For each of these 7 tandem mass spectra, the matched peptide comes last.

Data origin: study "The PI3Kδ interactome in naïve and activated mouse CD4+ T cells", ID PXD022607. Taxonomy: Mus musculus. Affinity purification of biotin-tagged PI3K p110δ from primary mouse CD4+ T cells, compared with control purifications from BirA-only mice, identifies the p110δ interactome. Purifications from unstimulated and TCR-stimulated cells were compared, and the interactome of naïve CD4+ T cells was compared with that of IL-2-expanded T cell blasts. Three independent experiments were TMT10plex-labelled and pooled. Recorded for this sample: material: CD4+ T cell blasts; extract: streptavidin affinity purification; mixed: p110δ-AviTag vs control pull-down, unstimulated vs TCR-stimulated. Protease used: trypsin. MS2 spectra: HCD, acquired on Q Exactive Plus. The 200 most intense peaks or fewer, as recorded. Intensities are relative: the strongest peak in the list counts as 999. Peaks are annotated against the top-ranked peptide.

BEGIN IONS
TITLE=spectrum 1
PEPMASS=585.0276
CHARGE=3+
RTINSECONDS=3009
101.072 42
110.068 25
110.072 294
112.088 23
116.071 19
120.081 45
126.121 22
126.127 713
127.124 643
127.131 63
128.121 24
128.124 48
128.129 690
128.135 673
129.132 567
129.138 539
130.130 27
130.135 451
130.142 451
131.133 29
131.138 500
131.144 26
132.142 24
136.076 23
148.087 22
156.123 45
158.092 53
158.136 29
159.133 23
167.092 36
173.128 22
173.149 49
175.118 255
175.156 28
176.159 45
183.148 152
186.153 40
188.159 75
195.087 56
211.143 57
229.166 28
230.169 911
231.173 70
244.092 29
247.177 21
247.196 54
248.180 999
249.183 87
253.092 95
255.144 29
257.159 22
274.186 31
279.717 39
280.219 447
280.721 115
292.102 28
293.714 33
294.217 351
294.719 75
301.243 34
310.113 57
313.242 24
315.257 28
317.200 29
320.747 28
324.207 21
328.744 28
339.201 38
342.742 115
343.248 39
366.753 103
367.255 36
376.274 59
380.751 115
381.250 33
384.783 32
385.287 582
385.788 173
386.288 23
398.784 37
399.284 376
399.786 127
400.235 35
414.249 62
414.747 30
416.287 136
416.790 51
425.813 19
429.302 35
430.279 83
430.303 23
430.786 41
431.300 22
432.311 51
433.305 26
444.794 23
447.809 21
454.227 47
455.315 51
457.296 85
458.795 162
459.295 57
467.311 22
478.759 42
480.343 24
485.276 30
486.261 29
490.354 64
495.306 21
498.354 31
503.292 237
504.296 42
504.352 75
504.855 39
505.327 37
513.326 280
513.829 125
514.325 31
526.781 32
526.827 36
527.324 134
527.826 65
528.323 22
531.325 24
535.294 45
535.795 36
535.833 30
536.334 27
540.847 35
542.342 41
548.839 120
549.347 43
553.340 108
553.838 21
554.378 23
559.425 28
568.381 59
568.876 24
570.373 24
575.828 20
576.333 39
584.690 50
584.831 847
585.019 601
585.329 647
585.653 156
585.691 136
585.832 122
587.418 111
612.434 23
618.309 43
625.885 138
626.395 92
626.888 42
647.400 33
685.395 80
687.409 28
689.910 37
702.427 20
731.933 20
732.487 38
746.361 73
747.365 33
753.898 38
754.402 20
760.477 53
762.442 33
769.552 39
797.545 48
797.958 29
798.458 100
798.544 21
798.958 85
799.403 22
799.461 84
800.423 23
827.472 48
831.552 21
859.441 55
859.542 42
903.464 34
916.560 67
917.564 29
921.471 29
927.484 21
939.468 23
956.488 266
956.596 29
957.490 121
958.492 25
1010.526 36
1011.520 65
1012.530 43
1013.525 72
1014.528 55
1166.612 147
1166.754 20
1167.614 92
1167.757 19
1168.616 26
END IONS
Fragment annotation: 175.118 = y_1 +R; 274.186 = y_2 +V; 503.292 = y_4 +QT; 478.759 = y_8(2+); 294.217 = b_1(2+) +(tmt)-K(tmt); 342.742 = b_2(2+) +P; 399.284 = b_3(2+) +I; 447.809 = b_4(2+) +P; 504.352 = b_5(2+) +L; 568.381 = b_6(2+) +Q; 158.092 = y_1-17; 257.159 = y_2-17; 485.276 = y_4-18; 486.261 = y_4-17; 731.933 = b_9-17(2+); 559.425 = a_1; 101.072 = imm(Q); 112.088 = imm(R-17); 230.169 = intact tag; 126.121 = tag reporter; 126.127 = tag reporter; 127.124 = tag reporter; 127.131 = tag reporter; 128.121 = tag reporter; 128.124 = tag reporter; 128.129 = tag reporter; 128.135 = tag reporter; 129.132 = tag reporter; 129.138 = tag reporter; 130.130 = tag reporter; 130.135 = tag reporter; 130.142 = tag reporter; 131.133 = tag reporter; 131.138 = tag reporter; 131.144 = tag reporter; 132.142 = tag reporter 13C; 231.173 = intact tag 13C; 294.719 = b_1(2+) 13C; 399.786 = b_3(2+) 13C; 504.296 = y_4 13C; 504.855 = b_5(2+) 13C
Peptide: (tmt)-K(tmt)PIPLQDQTVR
Confidence: almost certain, 99%
Alternatives: n/a
Precursor mass error: -3.1 ppm | Matched intensity: 41%

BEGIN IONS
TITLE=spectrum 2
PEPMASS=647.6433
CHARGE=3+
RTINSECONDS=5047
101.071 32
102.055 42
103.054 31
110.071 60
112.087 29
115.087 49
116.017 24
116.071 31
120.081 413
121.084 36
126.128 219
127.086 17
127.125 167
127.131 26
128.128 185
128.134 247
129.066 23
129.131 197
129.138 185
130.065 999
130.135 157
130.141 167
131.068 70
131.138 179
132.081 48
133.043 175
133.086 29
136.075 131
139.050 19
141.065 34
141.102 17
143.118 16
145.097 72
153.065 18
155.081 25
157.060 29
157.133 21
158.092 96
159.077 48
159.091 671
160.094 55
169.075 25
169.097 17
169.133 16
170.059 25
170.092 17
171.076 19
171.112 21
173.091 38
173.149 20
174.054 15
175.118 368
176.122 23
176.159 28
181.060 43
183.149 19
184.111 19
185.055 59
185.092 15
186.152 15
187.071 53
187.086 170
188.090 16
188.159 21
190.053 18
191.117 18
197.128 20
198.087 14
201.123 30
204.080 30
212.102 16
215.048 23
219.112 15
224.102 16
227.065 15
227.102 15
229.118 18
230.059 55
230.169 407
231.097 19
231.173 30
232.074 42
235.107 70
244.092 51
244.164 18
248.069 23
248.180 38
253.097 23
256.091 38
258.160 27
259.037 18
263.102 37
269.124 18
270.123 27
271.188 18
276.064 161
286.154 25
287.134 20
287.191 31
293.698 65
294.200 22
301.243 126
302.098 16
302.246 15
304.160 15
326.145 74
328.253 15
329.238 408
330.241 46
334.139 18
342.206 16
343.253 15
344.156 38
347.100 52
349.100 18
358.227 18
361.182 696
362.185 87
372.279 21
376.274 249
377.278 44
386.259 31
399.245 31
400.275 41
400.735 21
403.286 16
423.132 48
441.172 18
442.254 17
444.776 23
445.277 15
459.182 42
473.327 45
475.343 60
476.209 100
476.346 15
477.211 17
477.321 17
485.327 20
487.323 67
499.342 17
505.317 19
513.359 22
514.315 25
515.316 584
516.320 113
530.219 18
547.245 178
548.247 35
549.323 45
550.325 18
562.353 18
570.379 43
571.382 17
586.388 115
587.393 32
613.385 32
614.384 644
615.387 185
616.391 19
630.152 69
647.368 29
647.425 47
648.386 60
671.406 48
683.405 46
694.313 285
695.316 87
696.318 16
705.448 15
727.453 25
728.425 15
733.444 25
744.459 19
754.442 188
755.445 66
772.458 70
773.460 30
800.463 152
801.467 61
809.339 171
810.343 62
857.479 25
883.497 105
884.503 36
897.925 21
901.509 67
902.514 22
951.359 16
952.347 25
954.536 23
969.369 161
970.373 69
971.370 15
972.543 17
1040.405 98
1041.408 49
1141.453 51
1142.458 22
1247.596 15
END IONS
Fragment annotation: 175.118 = y_1 +R; 304.160 = y_2 +E; 361.182 = y_3 +G; 476.209 = y_4 +D; 547.245 = y_5 +A; 694.313 = y_6 +F; 809.339 = y_7 +D; 969.369 = y_8 +C(cam); 1040.405 = y_9 +A; 1141.453 = y_10 +T; 329.238 = b_1 +(tmt)-V; 515.316 = b_2 +W; 614.384 = b_3 +V; 800.463 = b_4 +W; 901.509 = b_5 +T; 972.543 = b_6 +A; 1247.596 = b_8 +C(cam)D; 158.092 = y_1-17; 286.154 = y_2-18; 287.134 = y_2-17; 344.156 = y_3-17; 459.182 = y_4-17; 530.219 = y_5-17; 951.359 = y_8-18; 952.347 = y_8-17; 883.497 = b_5-18; 954.536 = b_6-18; 301.243 = a_1; 487.323 = a_2; 586.388 = a_3; 145.097 = int. TA-28; 155.081 = int. TA-18; 159.077 = int. AD-28; 173.091 = int. TA; 187.071 = int. AD; 191.117 = int. FA-28; 204.080 = int. AC(cam)-28; 219.112 = int. FA; 232.074 = int. AC(cam); 235.107 = int. DF-28; 244.092 = int. ADG; 248.069 = int. C(cam)D-28; 263.102 = int. DF; 276.064 = int. C(cam)D; 302.098 = int. DGE; 334.139 = int. DFA; 347.100 = int. AC(cam)D; 423.132 = int. C(cam)DF; 102.055 = imm(E); 112.087 = imm(R-17); 120.081 = imm(F); 133.043 = imm(C(cam)); 159.091 = imm(W); 230.169 = intact tag; 126.128 = tag reporter; 127.125 = tag reporter; 127.131 = tag reporter; 128.128 = tag reporter; 128.134 = tag reporter; 129.131 = tag reporter; 129.138 = tag reporter; 130.135 = tag reporter; 130.141 = tag reporter; 131.138 = tag reporter; 121.084 = imm(F) 13C; 160.094 = imm(W) 13C; 176.122 = y_1 13C; 231.173 = intact tag 13C; 302.246 = a_1 13C; 330.241 = b_1 13C; 362.185 = y_3 13C; 477.211 = y_4 13C; 516.320 = b_2 13C; 548.247 = y_5 13C; 587.393 = a_3 13C; 615.387 = b_3 13C; 616.391 = b_3 13C2; 695.316 = y_6 13C; 696.318 = y_6 13C2; 801.467 = b_4 13C; 810.343 = y_7 13C; 884.503 = b_5-18 13C; 902.514 = b_5 13C; 970.373 = y_8 13C; 971.370 = y_8 13C2; 1041.408 = y_9 13C; 1142.458 = y_10 13C
Peptide: (tmt)-VWVWTAC(cam)DFADGER
Confidence: almost certain, 99%
Alternatives: n/a
Precursor mass error: -0.5 ppm | Matched intensity: 68%

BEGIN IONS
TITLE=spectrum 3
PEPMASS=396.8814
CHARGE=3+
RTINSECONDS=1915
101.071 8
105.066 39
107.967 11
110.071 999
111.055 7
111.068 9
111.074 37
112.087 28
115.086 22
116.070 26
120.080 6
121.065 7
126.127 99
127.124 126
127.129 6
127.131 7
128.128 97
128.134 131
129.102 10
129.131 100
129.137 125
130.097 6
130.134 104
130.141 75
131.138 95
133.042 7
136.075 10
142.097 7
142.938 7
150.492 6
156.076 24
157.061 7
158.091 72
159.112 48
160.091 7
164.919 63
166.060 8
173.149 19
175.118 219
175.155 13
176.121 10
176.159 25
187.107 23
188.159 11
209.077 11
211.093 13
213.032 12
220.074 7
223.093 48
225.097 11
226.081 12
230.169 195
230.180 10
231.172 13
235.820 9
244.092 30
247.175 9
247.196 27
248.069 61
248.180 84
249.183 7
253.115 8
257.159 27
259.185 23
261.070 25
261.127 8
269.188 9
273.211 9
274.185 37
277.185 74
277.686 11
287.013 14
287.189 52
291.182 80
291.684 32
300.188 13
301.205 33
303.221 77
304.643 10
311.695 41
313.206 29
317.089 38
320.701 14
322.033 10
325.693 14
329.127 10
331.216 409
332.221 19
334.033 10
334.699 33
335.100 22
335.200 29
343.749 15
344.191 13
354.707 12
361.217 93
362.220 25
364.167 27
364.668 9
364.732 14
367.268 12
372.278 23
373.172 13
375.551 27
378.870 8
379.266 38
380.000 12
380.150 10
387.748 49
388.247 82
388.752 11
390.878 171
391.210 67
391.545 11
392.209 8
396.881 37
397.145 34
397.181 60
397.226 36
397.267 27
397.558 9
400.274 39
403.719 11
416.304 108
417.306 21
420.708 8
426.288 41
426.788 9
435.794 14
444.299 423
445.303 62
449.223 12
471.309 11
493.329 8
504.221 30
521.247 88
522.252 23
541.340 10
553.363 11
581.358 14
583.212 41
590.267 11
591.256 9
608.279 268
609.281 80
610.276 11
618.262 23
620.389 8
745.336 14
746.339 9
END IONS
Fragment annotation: 175.118 = y_1 +R; 274.185 = y_2 +V; 361.217 = y_3 +S; 521.247 = y_4 +C(cam); 261.127 = y_4(2+); 608.279 = y_5 +S; 304.643 = y_5(2+); 745.336 = y_6 +H; 373.172 = y_6(2+); 331.216 = b_1 +(tmt)-T; 444.299 = b_2 +L; 581.358 = b_3 +H; 291.182 = b_3(2+); 334.699 = b_4(2+) +S; 158.091 = y_1-17; 257.159 = y_2-17; 344.191 = y_3-17; 504.221 = y_4-17; 590.267 = y_5-18; 591.256 = y_5-17; 364.167 = y_6-18(2+); 420.708 = y_7-18(2+); 426.288 = b_2-18; 325.693 = b_4-18(2+); 449.223 = b_6-18(2+); 303.221 = a_1; 416.304 = a_2; 553.363 = a_3; 390.878 = prec-18(3+); 396.881 = prec(3+); 159.112 = int. SV-28; 187.107 = int. SV; 220.074 = int. SC(cam)-28; 225.097 = int. HS; 248.069 = int. SC(cam); 317.089 = int. SC(cam)S-18; 335.100 = int. SC(cam)S; 110.071 = imm(H); 112.087 = imm(R-17); 133.042 = imm(C(cam)); 230.169 = intact tag; 126.127 = tag reporter; 127.124 = tag reporter; 127.129 = tag reporter; 127.131 = tag reporter; 128.128 = tag reporter; 128.134 = tag reporter; 129.131 = tag reporter; 129.137 = tag reporter; 130.134 = tag reporter; 130.141 = tag reporter; 131.138 = tag reporter; 111.074 = imm(H) 13C; 176.121 = y_1 13C; 231.172 = intact tag 13C; 291.684 = b_3(2+) 13C; 332.221 = b_1 13C; 335.200 = b_4(2+) 13C; 362.220 = y_3 13C; 364.668 = y_6-18(2+) 13C; 391.210 = prec-18(3+) 13C; 391.545 = prec-18(3+) 13C2; 417.306 = a_2 13C; 445.303 = b_2 13C; 522.252 = y_4 13C; 609.281 = y_5 13C; 746.339 = y_6 13C
Peptide: (tmt)-TLHSC(cam)SVR
Confidence: almost certain, 99%
Alternatives: n/a
Precursor mass error: -5.0 ppm | Matched intensity: 76%

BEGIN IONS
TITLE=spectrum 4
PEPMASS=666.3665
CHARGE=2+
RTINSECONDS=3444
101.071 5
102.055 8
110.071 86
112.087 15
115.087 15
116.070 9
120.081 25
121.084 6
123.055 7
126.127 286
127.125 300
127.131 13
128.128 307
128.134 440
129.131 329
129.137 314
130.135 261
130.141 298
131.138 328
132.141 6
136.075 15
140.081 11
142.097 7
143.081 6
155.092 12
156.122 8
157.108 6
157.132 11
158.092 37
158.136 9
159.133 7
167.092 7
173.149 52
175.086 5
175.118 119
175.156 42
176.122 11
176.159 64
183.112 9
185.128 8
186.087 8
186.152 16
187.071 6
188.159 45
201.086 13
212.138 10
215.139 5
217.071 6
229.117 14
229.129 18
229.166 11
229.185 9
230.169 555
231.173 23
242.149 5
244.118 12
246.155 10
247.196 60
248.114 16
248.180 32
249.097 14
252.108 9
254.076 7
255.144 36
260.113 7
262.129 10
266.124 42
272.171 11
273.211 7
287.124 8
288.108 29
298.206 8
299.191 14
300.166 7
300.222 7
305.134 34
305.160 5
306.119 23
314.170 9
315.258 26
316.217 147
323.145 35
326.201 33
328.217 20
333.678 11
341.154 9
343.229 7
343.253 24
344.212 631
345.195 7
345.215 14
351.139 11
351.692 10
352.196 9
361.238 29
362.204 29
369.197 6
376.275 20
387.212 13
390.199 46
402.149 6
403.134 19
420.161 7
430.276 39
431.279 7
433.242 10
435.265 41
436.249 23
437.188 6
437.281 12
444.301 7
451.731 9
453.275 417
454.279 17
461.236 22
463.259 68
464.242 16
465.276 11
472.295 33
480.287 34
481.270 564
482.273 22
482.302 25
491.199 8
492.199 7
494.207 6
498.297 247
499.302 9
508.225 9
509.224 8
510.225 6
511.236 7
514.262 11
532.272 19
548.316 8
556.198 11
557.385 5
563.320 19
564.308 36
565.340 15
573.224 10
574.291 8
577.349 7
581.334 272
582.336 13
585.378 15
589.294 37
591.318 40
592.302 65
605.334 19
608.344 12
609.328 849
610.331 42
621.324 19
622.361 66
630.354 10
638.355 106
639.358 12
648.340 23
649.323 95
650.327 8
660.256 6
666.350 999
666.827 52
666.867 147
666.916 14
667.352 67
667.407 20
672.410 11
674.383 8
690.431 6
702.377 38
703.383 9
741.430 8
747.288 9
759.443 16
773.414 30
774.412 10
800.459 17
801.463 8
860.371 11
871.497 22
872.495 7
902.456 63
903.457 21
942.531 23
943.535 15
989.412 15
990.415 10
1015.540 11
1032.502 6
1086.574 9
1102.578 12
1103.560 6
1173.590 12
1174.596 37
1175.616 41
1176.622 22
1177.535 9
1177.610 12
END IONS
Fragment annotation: 175.118 = y_1 +R; 246.155 = y_2 +A; 430.276 = y_4 +LA; 630.354 = y_6 +AE; 800.459 = y_8 +GL; 871.497 = y_9 +A; 436.249 = y_9(2+); 942.531 = y_10 +A; 390.199 = b_1 +(tmt)-C(cam); 461.236 = b_2 +A; 532.272 = b_3 +A; 589.294 = b_4 +G; 702.377 = b_5 +L; 773.414 = b_6 +A; 902.456 = b_7 +E; 1015.540 = b_8 +L; 1086.574 = b_9 +A; 157.108 = y_1-18; 158.092 = y_1-17; 229.129 = y_2-17; 300.166 = y_3-17; 463.259 = y_10-17(2+); 514.262 = b_3-18; 362.204 = a_1; 433.242 = a_2; 674.383 = a_5; 102.055 = imm(E); 112.087 = imm(R-17); 230.169 = intact tag; 126.127 = tag reporter; 127.125 = tag reporter; 127.131 = tag reporter; 128.128 = tag reporter; 128.134 = tag reporter; 129.131 = tag reporter; 129.137 = tag reporter; 130.135 = tag reporter; 130.141 = tag reporter; 131.138 = tag reporter; 132.141 = tag reporter 13C; 176.122 = y_1 13C; 231.173 = intact tag 13C; 431.279 = y_4 13C; 703.383 = b_5 13C; 774.412 = b_6 13C; 801.463 = y_8 13C; 872.495 = y_9 13C; 903.457 = b_7 13C; 943.535 = y_10 13C
Peptide: (tmt)-C(cam)AAGLAELAAR
Confidence: highly likely, 90%
Alternatives: n/a
Precursor mass error: -3.4 ppm | Matched intensity: 38%

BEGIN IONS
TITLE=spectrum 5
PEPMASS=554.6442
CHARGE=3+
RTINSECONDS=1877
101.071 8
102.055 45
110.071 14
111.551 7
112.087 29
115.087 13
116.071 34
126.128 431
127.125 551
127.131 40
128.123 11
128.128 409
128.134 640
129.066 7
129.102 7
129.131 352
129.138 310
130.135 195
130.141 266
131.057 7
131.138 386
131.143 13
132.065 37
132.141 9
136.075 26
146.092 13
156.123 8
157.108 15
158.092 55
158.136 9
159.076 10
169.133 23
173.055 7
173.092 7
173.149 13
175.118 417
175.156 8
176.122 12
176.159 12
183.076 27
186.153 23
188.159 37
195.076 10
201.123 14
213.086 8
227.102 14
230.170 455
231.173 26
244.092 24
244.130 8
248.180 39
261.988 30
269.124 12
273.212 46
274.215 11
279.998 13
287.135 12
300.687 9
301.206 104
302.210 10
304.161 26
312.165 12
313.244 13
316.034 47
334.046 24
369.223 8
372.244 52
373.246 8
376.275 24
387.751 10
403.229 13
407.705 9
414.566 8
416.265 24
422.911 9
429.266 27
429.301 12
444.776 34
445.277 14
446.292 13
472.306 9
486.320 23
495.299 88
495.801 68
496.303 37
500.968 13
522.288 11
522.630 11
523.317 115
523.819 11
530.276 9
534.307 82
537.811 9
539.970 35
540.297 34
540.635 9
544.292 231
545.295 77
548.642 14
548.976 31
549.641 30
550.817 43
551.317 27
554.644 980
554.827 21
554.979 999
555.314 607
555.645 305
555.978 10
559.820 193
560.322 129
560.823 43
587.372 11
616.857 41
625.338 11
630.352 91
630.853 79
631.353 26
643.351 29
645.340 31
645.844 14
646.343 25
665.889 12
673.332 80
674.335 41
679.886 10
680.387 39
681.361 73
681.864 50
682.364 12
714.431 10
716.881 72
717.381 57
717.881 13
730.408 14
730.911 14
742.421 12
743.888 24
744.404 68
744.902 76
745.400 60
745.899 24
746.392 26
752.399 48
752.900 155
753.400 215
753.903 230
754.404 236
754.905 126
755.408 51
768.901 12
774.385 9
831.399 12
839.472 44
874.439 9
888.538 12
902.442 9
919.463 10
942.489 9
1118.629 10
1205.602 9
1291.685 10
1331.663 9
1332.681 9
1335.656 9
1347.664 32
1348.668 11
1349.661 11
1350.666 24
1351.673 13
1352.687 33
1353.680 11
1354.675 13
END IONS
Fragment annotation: 175.118 = y_1 +R; 304.161 = y_2 +E; 403.229 = y_3 +V; 416.265 = y_5(2+) +AK(tmt); 888.538 = y_6 +G; 444.776 = y_6(2+); 495.299 = y_7(2+) +T; 1118.629 = y_8 +E; 559.820 = y_8(2+); 681.361 = y_11(2+) +AGD; 301.206 = b_1 +(tmt)-A; 372.244 = b_2 +A; 429.266 = b_3 +G; 544.292 = b_4 +D; 673.332 = b_5 +E; 774.385 = b_6 +T; 831.399 = b_7 +G; 902.442 = b_8 +A; 630.352 = b_9(2+) +K(tmt); 679.886 = b_10(2+) +V; 744.404 = b_11(2+) +E; 157.108 = y_1-18; 158.092 = y_1-17; 287.135 = y_2-17; 550.817 = y_8-18(2+); 273.212 = a_1; 645.340 = a_5; 874.439 = a_8; 548.642 = prec-18(3+); 554.644 = prec(3+); 244.092 = int. AGD; 486.320 = int. GAK(tmt); 587.372 = int. TGAK(tmt); 102.055 = imm(E); 112.087 = imm(R-17); 230.170 = intact tag; 126.128 = tag reporter; 127.125 = tag reporter; 127.131 = tag reporter; 128.123 = tag reporter; 128.128 = tag reporter; 128.134 = tag reporter; 129.131 = tag reporter; 129.138 = tag reporter; 130.135 = tag reporter; 130.141 = tag reporter; 131.138 = tag reporter; 131.143 = tag reporter; 132.141 = tag reporter 13C; 176.122 = y_1 13C; 231.173 = intact tag 13C; 274.215 = a_1 13C; 302.210 = b_1 13C; 373.246 = b_2 13C; 445.277 = y_6(2+) 13C; 495.801 = y_7(2+) 13C; 496.303 = y_7(2+) 13C2; 545.295 = b_4 13C; 551.317 = y_8-18(2+) 13C; 554.979 = prec(3+) 13C; 555.314 = prec(3+) 13C2; 555.645 = prec(3+) 13C3; 560.322 = y_8(2+) 13C; 560.823 = y_8(2+) 13C2; 630.853 = b_9(2+) 13C; 631.353 = b_9(2+) 13C2; 646.343 = a_5 13C; 674.335 = b_5 13C; 681.864 = y_11(2+) 13C; 682.364 = y_11(2+) 13C2; 744.902 = b_11(2+) 13C; 745.400 = b_11(2+) 13C2; 745.899 = b_11(2+) 13C3
Peptide: (tmt)-AAGDETGAK(tmt)VER
Confidence: almost certain, 99%
Alternatives: n/a
Precursor mass error: -2.5 ppm | Matched intensity: 77%

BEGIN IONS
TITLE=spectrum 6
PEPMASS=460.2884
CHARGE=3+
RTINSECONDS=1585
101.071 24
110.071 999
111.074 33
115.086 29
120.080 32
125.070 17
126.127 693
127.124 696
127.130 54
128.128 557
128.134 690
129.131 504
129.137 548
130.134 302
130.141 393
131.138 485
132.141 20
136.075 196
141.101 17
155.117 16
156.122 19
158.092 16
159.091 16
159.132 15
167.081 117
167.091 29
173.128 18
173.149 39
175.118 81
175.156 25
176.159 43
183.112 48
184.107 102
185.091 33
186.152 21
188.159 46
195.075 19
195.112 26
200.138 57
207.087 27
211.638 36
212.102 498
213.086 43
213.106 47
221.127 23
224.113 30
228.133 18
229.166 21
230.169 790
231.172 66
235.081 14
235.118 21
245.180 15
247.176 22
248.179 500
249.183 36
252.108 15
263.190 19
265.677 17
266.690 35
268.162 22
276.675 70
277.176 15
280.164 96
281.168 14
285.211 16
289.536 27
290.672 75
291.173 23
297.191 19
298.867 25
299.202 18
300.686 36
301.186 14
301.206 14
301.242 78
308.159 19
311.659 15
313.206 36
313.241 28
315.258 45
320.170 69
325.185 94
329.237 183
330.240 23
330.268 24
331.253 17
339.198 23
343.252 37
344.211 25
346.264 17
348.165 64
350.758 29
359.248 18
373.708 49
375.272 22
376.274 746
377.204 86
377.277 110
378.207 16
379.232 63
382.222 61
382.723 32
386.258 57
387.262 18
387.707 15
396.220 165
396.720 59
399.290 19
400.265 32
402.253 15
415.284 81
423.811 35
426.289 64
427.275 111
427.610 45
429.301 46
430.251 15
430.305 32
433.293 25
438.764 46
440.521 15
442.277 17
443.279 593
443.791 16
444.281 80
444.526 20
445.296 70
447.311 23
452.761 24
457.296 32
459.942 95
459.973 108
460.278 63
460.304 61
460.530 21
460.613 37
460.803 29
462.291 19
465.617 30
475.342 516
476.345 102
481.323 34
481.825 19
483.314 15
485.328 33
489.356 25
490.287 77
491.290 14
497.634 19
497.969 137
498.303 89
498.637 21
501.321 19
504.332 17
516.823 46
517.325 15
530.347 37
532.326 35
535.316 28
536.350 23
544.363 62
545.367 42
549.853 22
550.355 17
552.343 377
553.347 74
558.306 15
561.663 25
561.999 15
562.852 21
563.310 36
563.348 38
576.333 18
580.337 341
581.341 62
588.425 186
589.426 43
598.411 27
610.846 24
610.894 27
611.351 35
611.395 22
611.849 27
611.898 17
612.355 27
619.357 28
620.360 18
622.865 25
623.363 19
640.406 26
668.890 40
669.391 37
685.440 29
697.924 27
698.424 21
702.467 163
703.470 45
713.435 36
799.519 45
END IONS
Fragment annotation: 376.274 = y_1 +K(tmt); 475.342 = y_2 +V; 588.425 = y_3 +I; 702.467 = y_4 +N; 799.519 = y_5 +P; 400.265 = y_5(2+); 329.237 = b_1 +(tmt)-V; 443.279 = b_2 +N; 580.337 = b_3 +H; 290.672 = b_3(2+); 339.198 = b_4(2+) +P; 396.220 = b_5(2+) +N; 452.761 = b_6(2+) +I; 359.248 = y_1-17; 685.440 = y_4-17; 563.310 = b_3-17; 387.707 = b_5-17(2+); 301.242 = a_1; 415.284 = a_2; 552.343 = a_3; 184.107 = int. PN-28; 200.138 = int. NI-28; 212.102 = int. PN; 224.113 = int. NH-28; 228.133 = int. NI; 235.118 = int. HP; 252.108 = int. NH; 325.185 = int. PNI; 110.071 = imm(H); 230.169 = intact tag; 126.127 = tag reporter; 127.124 = tag reporter; 127.130 = tag reporter; 128.128 = tag reporter; 128.134 = tag reporter; 129.131 = tag reporter; 129.137 = tag reporter; 130.134 = tag reporter; 130.141 = tag reporter; 131.138 = tag reporter; 111.074 = imm(H) 13C; 132.141 = tag reporter 13C; 213.106 = int. PN 13C; 231.172 = intact tag 13C; 291.173 = b_3(2+) 13C; 330.240 = b_1 13C; 377.277 = y_1 13C; 396.720 = b_5(2+) 13C; 444.281 = b_2 13C; 476.345 = y_2 13C; 553.347 = a_3 13C; 581.341 = b_3 13C; 589.426 = y_3 13C; 703.470 = y_4 13C
Peptide: (tmt)-VNHPNIVK(tmt)
Confidence: almost certain, 99%
Alternatives: n/a
Precursor mass error: -4.7 ppm | Matched intensity: 69%

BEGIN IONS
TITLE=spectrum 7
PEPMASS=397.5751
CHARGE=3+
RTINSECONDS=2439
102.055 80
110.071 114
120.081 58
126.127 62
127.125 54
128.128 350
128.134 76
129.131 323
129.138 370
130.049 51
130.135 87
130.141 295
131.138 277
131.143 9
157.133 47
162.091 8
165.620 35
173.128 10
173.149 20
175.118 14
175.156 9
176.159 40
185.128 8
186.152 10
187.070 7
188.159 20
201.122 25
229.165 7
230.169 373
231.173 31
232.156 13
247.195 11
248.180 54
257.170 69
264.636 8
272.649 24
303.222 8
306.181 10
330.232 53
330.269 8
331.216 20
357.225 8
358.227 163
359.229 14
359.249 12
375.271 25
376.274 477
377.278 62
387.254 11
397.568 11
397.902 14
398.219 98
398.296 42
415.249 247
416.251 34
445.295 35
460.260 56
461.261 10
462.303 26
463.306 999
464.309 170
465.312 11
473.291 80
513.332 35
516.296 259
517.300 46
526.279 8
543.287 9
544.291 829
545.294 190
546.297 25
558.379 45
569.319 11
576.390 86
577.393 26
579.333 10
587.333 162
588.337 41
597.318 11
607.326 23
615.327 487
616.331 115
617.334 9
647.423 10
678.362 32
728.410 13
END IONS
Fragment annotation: 376.274 = y_1 +K(tmt); 463.306 = y_2 +S; 232.156 = y_2(2+); 576.390 = y_3 +L; 647.423 = y_4 +A; 358.227 = b_1 +(tmt)-Q; 415.249 = b_2 +G; 544.291 = b_3 +E; 615.327 = b_4 +A; 728.410 = b_5 +L; 359.249 = y_1-17; 445.295 = y_2-18; 558.379 = y_3-18; 526.279 = b_3-18; 597.318 = b_4-18; 330.232 = a_1; 387.254 = a_2; 516.296 = a_3; 587.333 = a_4; 157.133 = int. AL-28; 173.128 = int. LS-28; 185.128 = int. AL; 187.070 = int. GE; 201.122 = int. LS; 102.055 = imm(E); 230.169 = intact tag; 126.127 = tag reporter; 127.125 = tag reporter; 128.128 = tag reporter; 128.134 = tag reporter; 129.131 = tag reporter; 129.138 = tag reporter; 130.135 = tag reporter; 130.141 = tag reporter; 131.138 = tag reporter; 131.143 = tag reporter; 231.173 = intact tag 13C; 359.229 = b_1 13C; 377.278 = y_1 13C; 416.251 = b_2 13C; 464.309 = y_2 13C; 465.312 = y_2 13C2; 517.300 = a_3 13C; 545.294 = b_3 13C; 546.297 = b_3 13C2; 577.393 = y_3 13C; 588.337 = a_4 13C; 616.331 = b_4 13C; 617.334 = b_4 13C2
Peptide: (tmt)-QGEALSK(tmt)
Confidence: almost certain, 99%
Alternatives: n/a
Precursor mass error: -3.2 ppm | Matched intensity: 87%